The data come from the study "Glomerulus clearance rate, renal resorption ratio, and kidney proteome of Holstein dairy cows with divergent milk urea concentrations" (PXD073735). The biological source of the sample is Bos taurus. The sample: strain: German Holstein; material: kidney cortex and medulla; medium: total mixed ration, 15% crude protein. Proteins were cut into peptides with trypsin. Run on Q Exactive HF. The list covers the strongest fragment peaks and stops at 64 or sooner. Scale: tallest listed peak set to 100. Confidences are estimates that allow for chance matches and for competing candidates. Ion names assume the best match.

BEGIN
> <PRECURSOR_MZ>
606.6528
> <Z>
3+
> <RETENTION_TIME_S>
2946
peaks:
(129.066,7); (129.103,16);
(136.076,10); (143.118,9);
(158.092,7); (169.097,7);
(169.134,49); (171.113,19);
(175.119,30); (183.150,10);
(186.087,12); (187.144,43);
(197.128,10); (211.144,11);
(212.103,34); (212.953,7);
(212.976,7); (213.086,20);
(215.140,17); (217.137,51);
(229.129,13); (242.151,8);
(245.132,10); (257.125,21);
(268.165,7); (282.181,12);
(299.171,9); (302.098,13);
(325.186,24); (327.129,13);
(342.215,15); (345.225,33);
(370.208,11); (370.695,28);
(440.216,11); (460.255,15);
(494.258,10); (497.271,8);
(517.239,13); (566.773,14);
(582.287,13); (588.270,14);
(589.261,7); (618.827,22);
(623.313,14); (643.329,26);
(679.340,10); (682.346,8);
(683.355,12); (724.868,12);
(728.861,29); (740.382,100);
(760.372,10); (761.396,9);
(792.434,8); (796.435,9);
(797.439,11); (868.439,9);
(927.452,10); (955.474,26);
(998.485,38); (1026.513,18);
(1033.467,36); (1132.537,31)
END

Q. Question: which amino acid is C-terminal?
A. Arginine (R).

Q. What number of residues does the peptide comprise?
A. It contains 18 residues.

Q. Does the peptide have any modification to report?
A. No modifications to list.

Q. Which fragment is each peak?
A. 143.118 = a2 | 158.092 = y1-17 | 171.113 = b2 | 175.119 = y1 | 186.087 = internal-GAG | 242.151 = b3 | 257.125 = internal-GAGA | 282.181 = internal-PLA | 299.171 = b4 | 342.215 = a5 | 370.208 = b5 | 370.695 = y6^2 | 494.258 = internal-PDPLA | 497.271 = internal-PLASQ | 582.287 = b7 | 618.827 = y11^2 | 643.329 = y5 | 679.340 = b8 | 724.868 = y13^2 | 740.382 = y6 | 792.434 = b9 | 868.439 = y7 | 955.474 = y8 | 1026.513 = y9

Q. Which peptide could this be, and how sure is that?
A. LGAGAPDPLASQPPSFHR
Probability: 0.90
Probably mixed in: IMDPNIVGSEHYDVAR, 3+, precursor 605.96. Ions: 245.132 = b2 | 345.225 = y3 | 460.255 = y4 | 623.313 = y5 | 760.372 = y6 | 1033.467 = y9 | 1132.537 = y10